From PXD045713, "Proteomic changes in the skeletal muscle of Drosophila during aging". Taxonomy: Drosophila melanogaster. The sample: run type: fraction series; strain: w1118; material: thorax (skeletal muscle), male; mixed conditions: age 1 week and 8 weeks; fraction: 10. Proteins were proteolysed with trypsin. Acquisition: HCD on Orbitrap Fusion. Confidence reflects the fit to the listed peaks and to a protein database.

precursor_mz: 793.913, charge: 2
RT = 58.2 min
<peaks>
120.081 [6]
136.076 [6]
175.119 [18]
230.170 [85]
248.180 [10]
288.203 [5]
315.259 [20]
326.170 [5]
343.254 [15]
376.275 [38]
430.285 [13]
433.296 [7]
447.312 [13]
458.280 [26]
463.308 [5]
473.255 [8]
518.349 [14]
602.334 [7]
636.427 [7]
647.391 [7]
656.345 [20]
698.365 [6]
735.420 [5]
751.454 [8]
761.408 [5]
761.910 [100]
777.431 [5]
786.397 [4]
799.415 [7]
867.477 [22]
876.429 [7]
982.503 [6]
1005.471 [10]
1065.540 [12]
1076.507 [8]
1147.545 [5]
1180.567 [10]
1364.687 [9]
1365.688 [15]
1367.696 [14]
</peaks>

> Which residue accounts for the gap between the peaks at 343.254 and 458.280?
With a residue mass of 115.027, aspartate (D) matches the gap of 115.026.

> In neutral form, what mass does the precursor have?
1585.811 Da. Working: subtract the proton mass 1.00728 from the m/z, then multiply by 2.

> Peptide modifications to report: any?
Yes. Reportable: a TMT 6/10/11-plex tag on the N-terminus, oxidation on M3 and a TMT 6/10/11-plex tag on K10.

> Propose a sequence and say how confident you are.
1. [TMT6plex]-IDM[Oxidation]DGYEAAK[TMT6plex] - 0.99

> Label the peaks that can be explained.
136.08 (imm(Y)), 230.17 (intact tag), 315.26 (a1), 343.25 (b1), 376.28 (y1), 430.29 (a2), 447.31 (y2), 458.28 (b2), 518.35 (y3), 647.39 (y4), 656.35 (b4-CH4SO), 761.91 (precursor-CH4SO^2), 867.48 (y6), 876.43 (b6-CH4SO), 982.50 (y7), 1005.47 (b7-CH4SO), 1065.54 (y8-CH4SO), 1076.51 (b8-CH4SO), 1147.55 (b9-CH4SO), 1180.57 (y9-CH4SO)

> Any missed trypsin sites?
Zero.

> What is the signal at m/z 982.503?
The ion at m/z 982.503 is y7, corresponding to the last 7 residues (DGYEAAK), charge 1+.

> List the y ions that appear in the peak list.
y1, y2, y3, y4, y6 and y7.

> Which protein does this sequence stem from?
Alanine--tRNA ligase, cytoplasmic (AlaRS, Q9VLM8), residues 435 to 444; number of other genes with the same peptide: 1.